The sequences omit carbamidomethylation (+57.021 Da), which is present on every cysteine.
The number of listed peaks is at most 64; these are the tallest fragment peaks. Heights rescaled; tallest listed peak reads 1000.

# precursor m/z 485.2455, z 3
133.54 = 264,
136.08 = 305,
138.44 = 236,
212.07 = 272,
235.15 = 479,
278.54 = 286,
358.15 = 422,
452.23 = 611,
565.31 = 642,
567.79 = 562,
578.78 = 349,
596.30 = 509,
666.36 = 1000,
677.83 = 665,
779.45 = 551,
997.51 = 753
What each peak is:
mz,ion
452.23,y3 +NYR
565.31,y4 +I
666.36,y5 +T
779.45,y6 +I
997.51,y7 +W[Dioxidation]
567.79,y8^2 +H
596.30,y9^2 +G
677.83,y10^2 +Y
235.15,a2
358.15,internal YGH
136.08,imm. Y
Assignment: VYGHW[Dioxidation]ITINYR
Assignment confidence: probable
Theoretical neutral mass: 1452.7150 Da
Mass error: -0.2 ppm
Bonds covered: 8 of 10
From protein: GDP-mannose 4,6-dehydratase (gmd, A0A0D8FTD5)
Location: 154-164
Taxon: Ferrimicrobium acidiphilum
Order not shown by the fragments: N9-R11

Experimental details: The biological material was derived from Ferrimicrobium acidiphilum DSM 19497. Experimental condition: strain: DSM 19497; material: cells. The proteins had been digested by trypsin. MS2 spectra: HCD, acquired on Orbitrap Fusion.